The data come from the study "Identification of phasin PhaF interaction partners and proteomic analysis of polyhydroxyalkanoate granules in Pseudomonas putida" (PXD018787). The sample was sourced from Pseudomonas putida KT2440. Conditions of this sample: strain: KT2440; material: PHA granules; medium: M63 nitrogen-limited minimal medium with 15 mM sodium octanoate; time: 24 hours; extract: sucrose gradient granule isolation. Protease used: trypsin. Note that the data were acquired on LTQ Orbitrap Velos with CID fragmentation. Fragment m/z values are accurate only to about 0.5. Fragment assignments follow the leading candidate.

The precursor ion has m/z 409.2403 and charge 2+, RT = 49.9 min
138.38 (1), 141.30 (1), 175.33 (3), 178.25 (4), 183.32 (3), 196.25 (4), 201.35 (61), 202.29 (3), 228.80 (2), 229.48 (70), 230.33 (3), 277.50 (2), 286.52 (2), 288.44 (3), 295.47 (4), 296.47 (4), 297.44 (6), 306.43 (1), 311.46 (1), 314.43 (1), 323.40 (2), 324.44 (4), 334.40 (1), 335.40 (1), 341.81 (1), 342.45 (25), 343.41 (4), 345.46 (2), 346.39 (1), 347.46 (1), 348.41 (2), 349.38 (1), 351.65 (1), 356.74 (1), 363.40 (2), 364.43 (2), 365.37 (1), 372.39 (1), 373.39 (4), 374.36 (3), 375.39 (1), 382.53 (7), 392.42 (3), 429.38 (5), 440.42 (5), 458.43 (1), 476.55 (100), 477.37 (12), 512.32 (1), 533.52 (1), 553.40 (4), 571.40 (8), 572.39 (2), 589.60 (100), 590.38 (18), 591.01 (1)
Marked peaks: 175.33 [y1]; 201.35 [a2]; 229.48 [b2]; 288.44 [y2]; 295.47 [y5(2+)]; 324.44 [b3-H2O]; 342.45 [b3]; 429.38 [b4]; 476.55 [y4]; 477.37 [y4 isotope]; 589.60 [y5]
Best hit: DLLSTLR
ID confidence: very high, 99%
Elemental formula: C35H64N10O12
Monoisotopic mass: 816.4705 Da
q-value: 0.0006